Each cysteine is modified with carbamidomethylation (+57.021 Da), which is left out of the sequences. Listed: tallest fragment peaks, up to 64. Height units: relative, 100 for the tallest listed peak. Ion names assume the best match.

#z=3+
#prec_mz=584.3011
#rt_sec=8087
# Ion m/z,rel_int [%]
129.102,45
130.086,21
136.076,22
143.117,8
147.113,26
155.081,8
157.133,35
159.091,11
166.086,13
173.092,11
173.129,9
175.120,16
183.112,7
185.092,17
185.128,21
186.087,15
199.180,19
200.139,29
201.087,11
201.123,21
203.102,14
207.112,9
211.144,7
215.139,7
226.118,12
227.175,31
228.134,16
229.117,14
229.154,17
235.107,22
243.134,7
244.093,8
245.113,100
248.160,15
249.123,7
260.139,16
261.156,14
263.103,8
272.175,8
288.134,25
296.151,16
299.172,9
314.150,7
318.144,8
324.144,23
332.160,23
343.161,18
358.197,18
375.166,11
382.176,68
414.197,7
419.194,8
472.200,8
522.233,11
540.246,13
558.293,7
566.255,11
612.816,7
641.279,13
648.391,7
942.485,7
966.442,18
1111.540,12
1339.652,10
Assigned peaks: y1-H2O 129.10, y1-NH3 130.09, Y immonium 136.08, y1 147.11, a2 157.13, b2 185.13, y2 248.16, b3 299.17, y4 558.29, y10++ 612.82, y9 1111.54, y11 1339.65
Interpretation: IANIDLSSHEIYFTK
Chance of being right: 0.90
Next best: none
Modifications: none; Theoretical neutral mass: 1749.8938 Da; Precursor error: -7.0 ppm; Cleavages seen: 8 of 14

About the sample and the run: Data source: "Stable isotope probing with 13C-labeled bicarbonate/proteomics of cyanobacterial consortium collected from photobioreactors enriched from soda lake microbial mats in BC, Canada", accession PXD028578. Species sampled: Phormidium sp. OSCR. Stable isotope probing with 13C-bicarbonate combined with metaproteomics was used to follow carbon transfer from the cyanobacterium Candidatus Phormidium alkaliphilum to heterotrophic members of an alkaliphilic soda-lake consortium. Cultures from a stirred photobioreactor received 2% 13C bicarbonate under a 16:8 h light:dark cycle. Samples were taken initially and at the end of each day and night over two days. Recorded for this sample: material: cell pellet; treatment: 13C-bicarbonate (2% 13C); setting: stirred photobioreactor, 16:8 h light:dark. Peptides were produced with trypsin as the protease. Instrument: Q Exactive; fragmentation: HCD.